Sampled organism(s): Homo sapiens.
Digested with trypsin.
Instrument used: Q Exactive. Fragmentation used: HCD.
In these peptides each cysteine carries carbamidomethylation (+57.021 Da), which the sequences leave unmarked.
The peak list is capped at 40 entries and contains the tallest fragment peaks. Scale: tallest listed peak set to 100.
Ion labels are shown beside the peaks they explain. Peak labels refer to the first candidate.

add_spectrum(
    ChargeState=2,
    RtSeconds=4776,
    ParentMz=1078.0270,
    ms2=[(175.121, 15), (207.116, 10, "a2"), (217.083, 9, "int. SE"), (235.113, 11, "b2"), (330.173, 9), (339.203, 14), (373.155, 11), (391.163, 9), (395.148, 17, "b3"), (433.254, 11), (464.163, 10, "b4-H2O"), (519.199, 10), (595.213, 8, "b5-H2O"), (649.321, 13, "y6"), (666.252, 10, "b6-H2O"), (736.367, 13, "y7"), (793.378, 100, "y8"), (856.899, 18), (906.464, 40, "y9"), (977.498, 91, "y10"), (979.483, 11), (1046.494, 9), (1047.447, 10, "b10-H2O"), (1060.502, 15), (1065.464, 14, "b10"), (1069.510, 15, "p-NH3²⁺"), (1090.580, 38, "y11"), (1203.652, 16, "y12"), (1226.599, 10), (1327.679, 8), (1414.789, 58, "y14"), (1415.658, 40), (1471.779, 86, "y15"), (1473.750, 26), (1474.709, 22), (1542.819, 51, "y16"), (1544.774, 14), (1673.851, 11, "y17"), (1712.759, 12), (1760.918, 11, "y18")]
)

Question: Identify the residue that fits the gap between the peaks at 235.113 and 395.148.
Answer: Here the gap is 160.035, a match for cysteine (C) with carbamidomethylation with its residue mass of 160.031.

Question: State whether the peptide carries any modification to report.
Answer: The answer is no.

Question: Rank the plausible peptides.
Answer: SFCSMAGPNLIAIGSSESAQK - 99%

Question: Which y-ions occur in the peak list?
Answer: y6, y7, y8, y9, y10, y11, y12, y14, y15, y16, y17 and y18.

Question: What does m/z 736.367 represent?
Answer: Ion: y7. m/z: 736.367. Corresponds to the last 7 residues (SSESAQK), charge 1+.